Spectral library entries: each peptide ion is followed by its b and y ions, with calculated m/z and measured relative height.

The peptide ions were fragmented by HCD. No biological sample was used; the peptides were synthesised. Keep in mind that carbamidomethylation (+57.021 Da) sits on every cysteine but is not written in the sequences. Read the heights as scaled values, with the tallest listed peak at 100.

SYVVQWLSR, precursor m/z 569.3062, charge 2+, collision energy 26
peak(175.119, 5) [y1]
peak(251.103, 89) [b2]
peak(262.151, 19) [y2]
peak(345.190, 6) [y5^2]
peak(350.171, 60) [b3]
peak(375.235, 14) [y3]
peak(394.724, 3) [y6^2]
peak(444.259, 7) [y7^2]
peak(449.239, 12) [b4]
peak(525.790, 2) [y8^2]
peak(561.314, 45) [y4]
peak(577.298, 3) [b5]
peak(689.373, 79) [y5]
peak(763.377, 3) [b6]
peak(788.441, 100) [y6]
peak(876.461, 2) [b7]
peak(887.510, 77) [y7]
peak(1050.573, 1) [y8]

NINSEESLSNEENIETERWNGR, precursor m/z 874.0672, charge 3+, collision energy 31
peak(175.119, 5) [y1]
peak(228.134, 30) [b2]
peak(232.140, 2) [y2]
peak(342.177, 7) [b3]
peak(429.209, 2) [b4]
peak(532.263, 3) [y4]
peak(580.794, 2) [y9^2]
peak(637.815, 4) [y10^2]
peak(688.364, 3) [y5]
peak(702.337, 9) [y11^2]
peak(766.858, 6) [y12^2]
peak(823.880, 16) [y13^2]
peak(867.396, 53) [y14^2]
peak(923.938, 21) [y15^2]
peak(967.454, 54) [y16^2]
peak(1031.975, 48) [y17^2]
peak(1088.485, 4) [b10]
peak(1096.496, 28) [y18^2]
peak(1140.012, 49) [y19^2]
peak(1197.034, 100) [y20^2]

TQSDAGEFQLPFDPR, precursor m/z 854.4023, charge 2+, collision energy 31
peak(175.119, 3) [y1]
peak(230.114, 18) [b2]
peak(272.172, 100) [y2]
peak(317.146, 3) [b3]
peak(387.199, 1) [y3]
peak(432.173, 3) [b4]
peak(503.210, 2) [b5]
peak(534.267, 1) [y4]
peak(560.231, 1) [b6]
peak(631.320, 37) [y5]
peak(689.274, 3) [b7]
peak(744.404, 10) [y6]
peak(836.342, 2) [b8]
peak(872.462, 6) [y7]
peak(964.401, 2) [b9]
peak(1019.531, 10) [y8]
peak(1077.485, 3) [b10]
peak(1148.573, 3) [y9]
peak(1205.595, 9) [y10]
peak(1276.632, 5) [y11]
peak(1391.659, 3) [y12]
peak(1478.691, 9) [y13]

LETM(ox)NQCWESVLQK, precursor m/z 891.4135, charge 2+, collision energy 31
peak(147.113, 47) [y1]
peak(243.134, 43) [b2]
peak(275.171, 61) [y2]
peak(388.255, 100) [y3]
peak(487.324, 35) [y4]
peak(574.356, 73) [y5]
peak(703.398, 47) [y6]
peak(889.478, 47) [y7]
peak(1049.508, 69) [y8]
peak(1177.567, 37) [y9]
peak(1291.610, 42) [y10]

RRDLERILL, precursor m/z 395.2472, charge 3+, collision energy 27
peak(132.102, 36) [y1]
peak(157.108, 10) [b2^2]
peak(214.622, 100) [b3^2]
peak(245.186, 13) [y2]
peak(271.164, 2) [b4^2]
peak(313.210, 2) [b2]
peak(335.685, 8) [b5^2]
peak(358.270, 2) [y3]
peak(413.736, 12) [b6^2]
peak(470.278, 2) [b7^2]
peak(514.371, 7) [y4]
peak(526.820, 4) [b8^2]
peak(643.414, 14) [y5]
peak(756.498, 46) [y6]
peak(871.525, 6) [y7]

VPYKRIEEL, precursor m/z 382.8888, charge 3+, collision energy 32
peak(132.102, 35) [y1]
peak(197.128, 18) [b2]
peak(379.240, 5) [b6^2]
peak(475.769, 11) [y7^2]
peak(524.295, 41) [y8^2]
peak(659.372, 18) [y5]
peak(787.467, 100) [y6]
peak(950.531, 94) [y7]

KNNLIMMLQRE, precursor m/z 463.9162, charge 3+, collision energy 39
peak(148.060, 22) [y1]
peak(243.145, 14) [b2]
peak(273.156, 3) [y4^2]
peak(304.162, 15) [y2]
peak(357.188, 32) [b3]
peak(432.220, 62) [y3]
peak(470.272, 57) [b4]
peak(545.304, 100) [y4]
peak(583.356, 30) [b5]
peak(676.345, 88) [y5]
peak(714.397, 10) [b6]
peak(807.385, 63) [y6]

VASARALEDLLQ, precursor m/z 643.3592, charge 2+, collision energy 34
peak(147.076, 100) [y1]
peak(171.113, 8) [b2]
peak(258.145, 1) [b3]
peak(260.160, 28) [y2]
peak(329.182, 1) [b4]
peak(335.206, 1) [b7^2]
peak(373.245, 1) [y3]
peak(399.727, 1) [b8^2]
peak(457.241, 5) [b9^2]
peak(485.283, 3) [b5]
peak(488.271, 1) [y4]
peak(513.783, 1) [b10^2]
peak(556.320, 2) [b6]
peak(570.325, 1) [b11^2]
peak(617.314, 1) [y5]
peak(669.404, 3) [b7]
peak(798.447, 5) [b8]
peak(913.474, 60) [b9]
peak(957.536, 1) [y8]
peak(1026.558, 36) [b10]
peak(1028.573, 1) [y9]
peak(1115.605, 3) [y10]
peak(1139.642, 22) [b11]
peak(1186.643, 1) [y11]

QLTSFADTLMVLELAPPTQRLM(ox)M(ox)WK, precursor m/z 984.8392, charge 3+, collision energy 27
peak(242.150, 65) [b2]
peak(660.334, 100) [y10^2]
peak(873.458, 40) [y14^2]
peak(988.512, 50) [y16^2]
peak(1045.054, 32) [y17^2]
peak(1095.578, 34) [y18^2]
peak(1153.091, 63) [y19^2]
peak(1188.610, 81) [y20^2]
peak(1262.144, 47) [y21^2]
peak(1319.660, 87) [y10]
peak(1320.687, 74) [b12]
peak(1356.184, 91) [y23^2]
peak(1390.697, 27) [y11]

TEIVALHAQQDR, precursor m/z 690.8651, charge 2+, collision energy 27
peak(175.119, 16) [y1]
peak(231.098, 64) [b2]
peak(290.146, 3) [y2]
peak(344.182, 52) [b3]
peak(377.683, 11) [y6^2]
peak(418.204, 6) [y3]
peak(434.225, 7) [y7^2]
peak(443.250, 19) [b4]
peak(469.744, 24) [y8^2]
peak(514.287, 27) [b5]
peak(519.278, 39) [y9^2]
peak(546.263, 19) [y4]
peak(575.820, 49) [y10^2]
peak(617.300, 51) [y5]
peak(627.371, 11) [b6]
peak(640.341, 7) [y11^2]
peak(754.359, 100) [y6]
peak(764.430, 14) [b7]
peak(835.467, 8) [b8]
peak(867.443, 52) [y7]
peak(938.480, 69) [y8]
peak(963.526, 3) [b9]
peak(1037.549, 35) [y9]
peak(1091.584, 2) [b10]
peak(1150.633, 11) [y10]
peak(1206.611, 7) [b11]

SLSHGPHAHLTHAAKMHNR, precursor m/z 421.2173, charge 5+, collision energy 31
peak(175.119, 32) [y1]
peak(201.123, 23) [b2]
peak(213.614, 20) [y3^2]
peak(279.134, 14) [y4^2]
peak(289.162, 29) [y2]
peak(322.168, 19) [y8^3]
peak(343.182, 16) [y5^2]
peak(355.851, 5) [y9^3]
peak(378.700, 22) [y6^2]
peak(380.197, 4) [b11^3]
peak(414.219, 44) [y7^2]
peak(425.214, 3) [b4]
peak(426.221, 95) [y3]
peak(439.232, 24) [y11^3]
peak(462.725, 13) [b9^2]
peak(462.911, 4) [y12^3]
peak(473.241, 3) [b14^3]
peak(482.748, 50) [y8^2]
peak(508.597, 22) [y13^3]
peak(519.267, 3) [b10^2]
peak(533.272, 41) [y9^2]
peak(540.948, 9) [y14^3]
peak(557.261, 100) [y4]
peak(559.955, 43) [y15^3]
peak(589.814, 29) [y10^2]
peak(658.344, 26) [y11^2]
peak(685.356, 56) [y5]
peak(693.862, 22) [y12^2]
peak(756.393, 61) [y6]
peak(762.392, 9) [y13^2]
peak(827.430, 47) [y7]
peak(839.429, 3) [y15^2]
peak(964.476, 12) [b18^2]
peak(964.489, 12) [y8]
peak(1065.537, 11) [y9]